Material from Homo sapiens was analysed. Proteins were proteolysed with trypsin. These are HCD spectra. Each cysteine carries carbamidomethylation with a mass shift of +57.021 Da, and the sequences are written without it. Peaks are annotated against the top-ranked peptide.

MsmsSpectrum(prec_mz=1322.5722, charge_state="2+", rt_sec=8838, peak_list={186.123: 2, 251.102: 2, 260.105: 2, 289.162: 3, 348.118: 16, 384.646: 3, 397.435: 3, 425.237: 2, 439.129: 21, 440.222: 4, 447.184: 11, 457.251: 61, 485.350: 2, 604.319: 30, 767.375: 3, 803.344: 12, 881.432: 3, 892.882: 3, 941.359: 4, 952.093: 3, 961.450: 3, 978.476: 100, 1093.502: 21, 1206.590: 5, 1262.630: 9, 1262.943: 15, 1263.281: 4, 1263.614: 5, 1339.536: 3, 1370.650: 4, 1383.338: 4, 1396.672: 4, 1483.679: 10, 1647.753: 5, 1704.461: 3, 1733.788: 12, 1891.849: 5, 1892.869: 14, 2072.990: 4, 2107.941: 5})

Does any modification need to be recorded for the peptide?
No reportable modification.

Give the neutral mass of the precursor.
2643.130 Da, where the mass equals 2 times (m/z − 1.00728).

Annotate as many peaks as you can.
y2+ 289.162, y4+ 457.251, y5+ 604.319, y6+ 767.375, y7+ 881.432, y8+ 978.476, y9+ 1093.502, y10+ 1206.590, y12+ 1483.679, y14+ 1733.788, y16+ 1891.849, b3+ 439.129, y4-NH3+ 440.222, y8-NH3+ 961.450, a2+ 251.102, CV internal 260.105

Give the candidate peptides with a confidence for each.
DYCVSQGTSYNYLDPNYFPANR
Confidence: very high